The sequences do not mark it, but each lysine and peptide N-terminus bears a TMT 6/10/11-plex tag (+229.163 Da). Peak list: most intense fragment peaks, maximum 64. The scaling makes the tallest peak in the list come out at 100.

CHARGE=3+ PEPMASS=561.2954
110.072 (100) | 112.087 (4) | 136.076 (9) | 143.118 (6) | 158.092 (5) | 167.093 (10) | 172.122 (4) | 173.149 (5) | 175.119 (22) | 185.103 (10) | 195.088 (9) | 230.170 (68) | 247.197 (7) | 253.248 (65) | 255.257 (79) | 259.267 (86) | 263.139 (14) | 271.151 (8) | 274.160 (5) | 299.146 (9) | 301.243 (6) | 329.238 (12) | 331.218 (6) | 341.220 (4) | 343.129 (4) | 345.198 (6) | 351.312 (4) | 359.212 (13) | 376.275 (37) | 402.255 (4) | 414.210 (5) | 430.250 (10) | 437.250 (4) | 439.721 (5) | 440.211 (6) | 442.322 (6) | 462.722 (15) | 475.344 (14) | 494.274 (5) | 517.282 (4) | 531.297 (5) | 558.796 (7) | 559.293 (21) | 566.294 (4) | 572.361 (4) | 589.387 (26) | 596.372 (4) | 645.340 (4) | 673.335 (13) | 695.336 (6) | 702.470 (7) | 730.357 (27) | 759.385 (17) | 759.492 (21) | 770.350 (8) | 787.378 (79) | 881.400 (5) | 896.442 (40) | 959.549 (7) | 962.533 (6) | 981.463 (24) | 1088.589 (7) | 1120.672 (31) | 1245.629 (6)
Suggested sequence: RGIGSTGEEEYVR (0.90)
Chemical formula: C68[13C]4H117N20[15N]O25 | Monoisotopic mass: 1680.8634 Da | Mass error: +0.6 ppm | Bond coverage: 5 of 12 | Taxon: Pisum sativum
What each peak is:
- imm(R-NH3), 112.087
- imm(Y), 136.076
- y1-NH3, 158.092
- y1, 175.119
- intact tag, 230.170
- y3, 437.250
- b8(2+), 494.274
- b9(2+), 558.796
- y4, 566.294
- b4-NH3, 596.372
- y5, 695.336
- y7, 881.400
- b10, 1245.629
Probably mixed in: EAENGGHGINVK/3 at m/z 561.65, with y1 376.275, b2 430.250, y2 475.344, b3 559.293, y3 589.387, b4 673.335, y4 702.470, b5 730.357, y5 759.492, b6 787.378, b8 981.463

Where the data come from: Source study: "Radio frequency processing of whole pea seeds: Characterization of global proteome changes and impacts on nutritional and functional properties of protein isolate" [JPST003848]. The biological material was derived from Lathyrus oleraceus subsp. oleraceus. Recorded for this sample: material: seed protein isolate. The peptides come from proteins digested with trypsin. Run on Q Exactive.